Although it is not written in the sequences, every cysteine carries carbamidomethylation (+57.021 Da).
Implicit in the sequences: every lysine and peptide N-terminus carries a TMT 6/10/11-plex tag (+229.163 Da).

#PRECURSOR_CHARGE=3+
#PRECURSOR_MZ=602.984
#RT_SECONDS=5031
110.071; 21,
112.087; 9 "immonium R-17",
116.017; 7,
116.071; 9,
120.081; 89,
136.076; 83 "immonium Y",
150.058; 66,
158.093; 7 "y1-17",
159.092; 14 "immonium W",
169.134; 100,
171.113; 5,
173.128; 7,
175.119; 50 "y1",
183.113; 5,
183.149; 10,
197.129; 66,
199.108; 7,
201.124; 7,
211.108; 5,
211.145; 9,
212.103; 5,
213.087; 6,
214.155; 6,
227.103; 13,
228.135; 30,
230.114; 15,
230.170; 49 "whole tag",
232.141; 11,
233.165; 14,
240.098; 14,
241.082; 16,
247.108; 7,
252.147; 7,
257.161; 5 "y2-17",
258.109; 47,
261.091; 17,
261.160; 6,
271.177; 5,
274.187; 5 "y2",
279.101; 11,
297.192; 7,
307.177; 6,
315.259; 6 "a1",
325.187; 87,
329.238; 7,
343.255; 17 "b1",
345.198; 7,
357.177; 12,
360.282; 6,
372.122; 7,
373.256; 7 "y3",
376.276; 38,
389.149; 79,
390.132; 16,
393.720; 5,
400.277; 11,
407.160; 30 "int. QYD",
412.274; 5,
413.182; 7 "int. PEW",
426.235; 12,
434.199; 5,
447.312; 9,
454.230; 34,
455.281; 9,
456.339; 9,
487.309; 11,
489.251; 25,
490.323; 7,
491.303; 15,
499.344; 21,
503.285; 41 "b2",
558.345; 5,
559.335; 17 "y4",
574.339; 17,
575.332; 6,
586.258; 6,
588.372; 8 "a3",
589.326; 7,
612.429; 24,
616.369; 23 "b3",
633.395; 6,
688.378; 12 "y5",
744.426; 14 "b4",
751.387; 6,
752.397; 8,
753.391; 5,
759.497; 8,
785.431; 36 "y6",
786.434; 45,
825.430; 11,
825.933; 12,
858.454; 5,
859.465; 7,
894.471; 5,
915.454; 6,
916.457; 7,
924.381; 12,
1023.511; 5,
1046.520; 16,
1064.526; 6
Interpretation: LCLQYDPEWVVR
ID confidence: almost certain, 99%
Elemental formula: C80[13C]4H128N19[15N]O22S
Explained intensity: 25%
Bonds covered: 10 of 11
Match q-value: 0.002
Residues whose order the peaks leave open: Y5-D6

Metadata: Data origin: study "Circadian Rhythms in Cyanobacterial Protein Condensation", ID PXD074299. The sample was prepared from Synechococcus elongatus PCC 7942 = FACHB-805. The study asks how the circadian clock controls glycogen metabolism in the cyanobacterium Synechococcus elongatus PCC 7942, focusing on rhythmic condensation of glycogen synthase GlgA. Cells collected at dawn and dusk were separated into insoluble pellet and soluble supernatant fractions, and their proteomes were compared by TMT-labelled quantitative proteomics. Sample conditions: strain: PCC 7942; time: dawn; extract: soluble supernatant fraction. Protease: trypsin. Spectra from Orbitrap Fusion Lumos, fragmentation method HCD.